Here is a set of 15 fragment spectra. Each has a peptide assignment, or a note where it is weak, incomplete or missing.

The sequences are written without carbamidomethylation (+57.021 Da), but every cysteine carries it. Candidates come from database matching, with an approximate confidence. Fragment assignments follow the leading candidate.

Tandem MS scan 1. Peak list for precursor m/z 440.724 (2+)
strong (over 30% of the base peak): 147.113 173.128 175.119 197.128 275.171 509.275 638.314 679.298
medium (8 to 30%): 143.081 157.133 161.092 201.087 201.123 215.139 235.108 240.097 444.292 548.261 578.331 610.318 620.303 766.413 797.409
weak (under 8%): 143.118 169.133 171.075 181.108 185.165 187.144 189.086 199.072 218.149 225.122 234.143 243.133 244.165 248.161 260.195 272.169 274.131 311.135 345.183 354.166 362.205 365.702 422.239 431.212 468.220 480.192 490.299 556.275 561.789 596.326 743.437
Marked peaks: 147.113: y1, 201.123: y2-17, 215.139: a2, 218.149: y2, 225.122: b2-18, 243.133: b2, 275.171: y3, 354.166: b3-18, 422.239: y4, 509.275: y5, 620.303: y6-18, 638.314: y6
Shortlist:
  EIESFGAK, probability 95%
Mods: none
Measured neutral mass: 879.433 Da
Order not fixed by the main ion series: E1-I2

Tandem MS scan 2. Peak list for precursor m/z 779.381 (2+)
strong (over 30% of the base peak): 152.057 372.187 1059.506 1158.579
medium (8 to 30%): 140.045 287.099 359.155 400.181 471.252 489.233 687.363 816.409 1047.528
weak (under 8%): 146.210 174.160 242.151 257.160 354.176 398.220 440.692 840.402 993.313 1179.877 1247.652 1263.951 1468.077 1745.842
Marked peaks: no ion series assigned
Shortlist: no peptide assigned
Measured neutral mass: 1556.747 Da

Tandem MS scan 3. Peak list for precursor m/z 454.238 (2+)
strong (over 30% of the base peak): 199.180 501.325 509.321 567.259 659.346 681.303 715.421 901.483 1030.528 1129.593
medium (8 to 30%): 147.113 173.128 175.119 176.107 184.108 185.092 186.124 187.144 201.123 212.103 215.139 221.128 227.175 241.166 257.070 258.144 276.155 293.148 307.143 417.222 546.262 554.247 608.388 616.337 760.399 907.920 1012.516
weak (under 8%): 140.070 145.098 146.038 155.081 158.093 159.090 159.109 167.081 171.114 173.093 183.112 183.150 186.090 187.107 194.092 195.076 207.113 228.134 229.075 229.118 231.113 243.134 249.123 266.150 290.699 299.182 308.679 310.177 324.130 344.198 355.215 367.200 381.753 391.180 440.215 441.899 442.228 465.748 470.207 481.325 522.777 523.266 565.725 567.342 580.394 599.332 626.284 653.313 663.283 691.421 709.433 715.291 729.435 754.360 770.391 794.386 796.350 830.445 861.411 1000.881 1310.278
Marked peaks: 147.113: y1, 199.180: a2, 227.175: b2, 307.143: y2, 470.207: y3, 567.259: y4, 681.303: y5, 794.386: y6
Shortlist:
  LLNPYCK, probability 95%
Mods: only the fixed ones
Measured neutral mass: 906.461 Da
Order not fixed by the main ion series: none

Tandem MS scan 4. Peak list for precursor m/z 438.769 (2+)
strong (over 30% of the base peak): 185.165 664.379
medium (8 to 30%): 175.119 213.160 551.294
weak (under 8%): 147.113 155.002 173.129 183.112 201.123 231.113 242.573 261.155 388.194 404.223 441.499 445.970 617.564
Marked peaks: 175.119: y1, 185.165: a2, 213.160: b2, 404.223: y3, 551.294: y4, 664.379: y5
Shortlist:
  VILFTQR, probability 70%
Measured neutral mass: 875.523 Da

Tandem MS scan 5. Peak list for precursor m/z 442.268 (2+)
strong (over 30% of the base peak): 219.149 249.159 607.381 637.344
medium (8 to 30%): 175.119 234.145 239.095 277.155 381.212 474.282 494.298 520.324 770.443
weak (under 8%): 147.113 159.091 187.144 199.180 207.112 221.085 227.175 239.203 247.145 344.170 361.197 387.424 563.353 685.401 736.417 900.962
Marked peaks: 147.113: y1, 234.145: y2, 249.159: a2, 277.155: b2, 381.212: y3, 494.298: y4, 607.381: y5, 770.443: y6
Shortlist:
  LYIIFSK, probability 98%
Mods: none
Measured neutral mass: 882.521 Da
Order not fixed by the main ion series: none

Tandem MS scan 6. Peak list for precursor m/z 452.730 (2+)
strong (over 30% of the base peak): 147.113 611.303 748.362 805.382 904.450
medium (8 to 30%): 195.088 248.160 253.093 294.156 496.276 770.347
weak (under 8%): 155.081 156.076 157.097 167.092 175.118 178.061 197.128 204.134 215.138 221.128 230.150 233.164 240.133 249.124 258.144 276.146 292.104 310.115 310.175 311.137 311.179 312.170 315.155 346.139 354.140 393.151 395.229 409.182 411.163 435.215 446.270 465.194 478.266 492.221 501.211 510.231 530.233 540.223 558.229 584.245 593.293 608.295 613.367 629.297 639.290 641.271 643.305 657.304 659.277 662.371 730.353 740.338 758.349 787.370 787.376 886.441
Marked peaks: no ion series assigned
Shortlist: no reliable match
Measured neutral mass: 903.445 Da

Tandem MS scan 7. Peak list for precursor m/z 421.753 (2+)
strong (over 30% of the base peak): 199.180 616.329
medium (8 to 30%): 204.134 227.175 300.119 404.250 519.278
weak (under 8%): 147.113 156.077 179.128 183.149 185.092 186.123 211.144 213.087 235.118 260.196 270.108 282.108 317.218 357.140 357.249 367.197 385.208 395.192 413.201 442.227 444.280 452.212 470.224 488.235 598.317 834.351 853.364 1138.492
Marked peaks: 147.113: y1, 183.149: internal-IP-28, 185.092: internal-PD-28, 186.123: y2-18, 199.180: a2, 204.134: y2, 211.144: internal-IP, 213.087: internal-PD, 227.175: b2, 282.108: internal-PDS-18, 300.119: internal-PDS, 317.218: y3, 404.250: y4, 413.201: internal-IPDS, 470.224: internal-PDSIG, 519.278: y5, 598.317: y6-18, 616.329: y6
Shortlist:
  LIPDSIGK, probability 98%
Mods: none
Measured neutral mass: 841.491 Da
Order not fixed by the main ion series: none

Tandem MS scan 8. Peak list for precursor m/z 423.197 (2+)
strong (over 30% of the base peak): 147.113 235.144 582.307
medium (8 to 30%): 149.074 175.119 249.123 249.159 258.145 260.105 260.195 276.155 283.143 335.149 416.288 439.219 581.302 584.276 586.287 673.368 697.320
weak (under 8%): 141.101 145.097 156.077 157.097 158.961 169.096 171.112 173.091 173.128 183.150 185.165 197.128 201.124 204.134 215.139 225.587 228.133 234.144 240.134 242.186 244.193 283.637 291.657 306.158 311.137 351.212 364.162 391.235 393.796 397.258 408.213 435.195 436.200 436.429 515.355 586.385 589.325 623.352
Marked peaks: no ion series assigned
Shortlist: no peptide assigned
Measured neutral mass: 844.379 Da

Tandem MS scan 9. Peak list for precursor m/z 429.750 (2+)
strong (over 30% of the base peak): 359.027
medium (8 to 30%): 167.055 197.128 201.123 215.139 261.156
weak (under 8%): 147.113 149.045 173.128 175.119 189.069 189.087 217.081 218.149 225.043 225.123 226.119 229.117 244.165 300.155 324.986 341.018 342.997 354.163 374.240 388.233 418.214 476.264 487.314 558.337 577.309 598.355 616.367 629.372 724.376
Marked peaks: 147.113: y1, 215.139: a2, 225.123: b2-18, 244.165: y4^2+, 261.156: y2, 354.163: b3-18, 374.240: y3, 616.367: y5
Shortlist:
  EIEILNK, probability 90%
Mods: none
Measured neutral mass: 857.485 Da
Order not fixed by the main ion series: E1-I2

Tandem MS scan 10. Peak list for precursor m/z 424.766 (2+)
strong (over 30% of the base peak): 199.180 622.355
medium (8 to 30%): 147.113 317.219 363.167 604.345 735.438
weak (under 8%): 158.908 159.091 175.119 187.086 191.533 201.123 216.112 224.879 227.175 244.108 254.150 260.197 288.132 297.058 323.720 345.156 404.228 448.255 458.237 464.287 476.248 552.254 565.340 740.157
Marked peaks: 147.113: y1, 199.180: a2, 227.175: b2, 260.197: y2, 317.219: y3, 363.167: internal-GTFG, 464.287: y4, 565.340: y5, 604.345: y6-18, 622.355: y6, 735.438: y7
Shortlist:
  LIGTFGLK, probability 99%
Mods: none
Measured neutral mass: 847.517 Da
Order not fixed by the main ion series: none

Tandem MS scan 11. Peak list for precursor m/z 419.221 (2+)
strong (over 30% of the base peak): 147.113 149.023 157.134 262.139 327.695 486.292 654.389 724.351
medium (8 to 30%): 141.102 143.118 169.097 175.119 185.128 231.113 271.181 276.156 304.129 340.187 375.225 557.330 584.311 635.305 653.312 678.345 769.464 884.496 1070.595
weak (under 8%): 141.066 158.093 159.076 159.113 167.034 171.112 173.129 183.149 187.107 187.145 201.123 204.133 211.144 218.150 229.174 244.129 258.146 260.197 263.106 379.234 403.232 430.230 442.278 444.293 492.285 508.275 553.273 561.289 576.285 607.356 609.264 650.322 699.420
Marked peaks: 147.113: y1, 157.134: a2, 185.128: b2, 258.146: y2-18, 276.156: y2, 375.225: y3, 635.305: y5-18, 653.312: y5, 724.351: y6
Shortlist:
  LADYVEK, probability 75%
Measured neutral mass: 836.427 Da

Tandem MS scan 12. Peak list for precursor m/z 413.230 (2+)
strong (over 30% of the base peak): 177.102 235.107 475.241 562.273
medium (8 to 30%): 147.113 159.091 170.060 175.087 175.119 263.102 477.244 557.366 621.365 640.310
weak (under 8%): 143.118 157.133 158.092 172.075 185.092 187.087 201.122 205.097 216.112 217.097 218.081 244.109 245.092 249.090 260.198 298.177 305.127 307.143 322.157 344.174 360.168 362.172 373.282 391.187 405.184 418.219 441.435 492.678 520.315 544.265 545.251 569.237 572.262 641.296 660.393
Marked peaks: 147.113: y1, 177.102: a2, 187.087: b2-18, 205.097: b2, 260.198: y2, 373.282: y3, 520.315: y4, 557.366: y5-64, 621.365: y5
Shortlist:
  GFTM(ox)ILK, probability 80%
Measured neutral mass: 824.445 Da

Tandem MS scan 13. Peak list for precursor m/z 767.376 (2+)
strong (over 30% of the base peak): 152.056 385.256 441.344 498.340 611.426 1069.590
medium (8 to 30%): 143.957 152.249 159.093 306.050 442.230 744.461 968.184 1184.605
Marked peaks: 385.256: y3, 498.340: y4, 611.426: y5, 1069.590: y9
Shortlist:
  SDFDDDDIILPLR, probability 90%
Mods: none
Measured neutral mass: 1532.737 Da
Order not fixed by the main ion series: S1-D4, D5-I8, P11-R13

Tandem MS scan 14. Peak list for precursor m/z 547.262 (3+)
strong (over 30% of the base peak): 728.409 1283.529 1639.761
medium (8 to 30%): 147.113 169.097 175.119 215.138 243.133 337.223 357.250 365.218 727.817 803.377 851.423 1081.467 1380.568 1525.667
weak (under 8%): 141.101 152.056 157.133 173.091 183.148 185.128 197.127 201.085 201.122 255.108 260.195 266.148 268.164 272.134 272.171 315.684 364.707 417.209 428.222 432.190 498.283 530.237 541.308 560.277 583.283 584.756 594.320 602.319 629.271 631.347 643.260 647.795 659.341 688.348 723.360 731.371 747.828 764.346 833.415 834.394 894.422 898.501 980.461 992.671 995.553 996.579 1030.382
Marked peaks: 147.113: y1, 260.195: y2, 357.250: y3, 584.756: b9^2+, 688.348: b5, 803.377: b6, 1081.467: b8, 1283.529: b10, 1380.568: b11, 1639.761: p
Shortlist:
  RRPYDDYDSDPIK, probability 99%
Mods: none
Measured neutral mass: 1638.764 Da
Order not fixed by the main ion series: R1-D5, Y7-D8

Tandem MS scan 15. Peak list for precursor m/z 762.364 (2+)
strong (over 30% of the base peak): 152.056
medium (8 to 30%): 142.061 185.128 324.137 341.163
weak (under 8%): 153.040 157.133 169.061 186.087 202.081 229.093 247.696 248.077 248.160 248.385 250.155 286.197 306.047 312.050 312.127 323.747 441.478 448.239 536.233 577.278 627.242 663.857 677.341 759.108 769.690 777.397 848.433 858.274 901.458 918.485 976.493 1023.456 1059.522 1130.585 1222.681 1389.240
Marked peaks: 157.133: a2, 185.128: b2, 448.239: y4, 577.278: y5, 777.397: y7, 848.433: y8, 976.493: y9, 1059.522: y10-64
Shortlist:
  ALESM(ox)QASLETEAK, probability 90%
Mods: oxidation on M5
Measured neutral mass: 1522.713 Da
Order not fixed by the main ion series: A1-L2, E3-M5, S8-L9, T11-K14

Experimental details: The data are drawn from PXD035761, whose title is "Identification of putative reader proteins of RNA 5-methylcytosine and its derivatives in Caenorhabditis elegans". The origin of the sample is Caenorhabditis elegans. Digestion: trypsin. Acquisition was done on Q Exactive. The software merged each recognised isotope cluster into one peak at charge 1.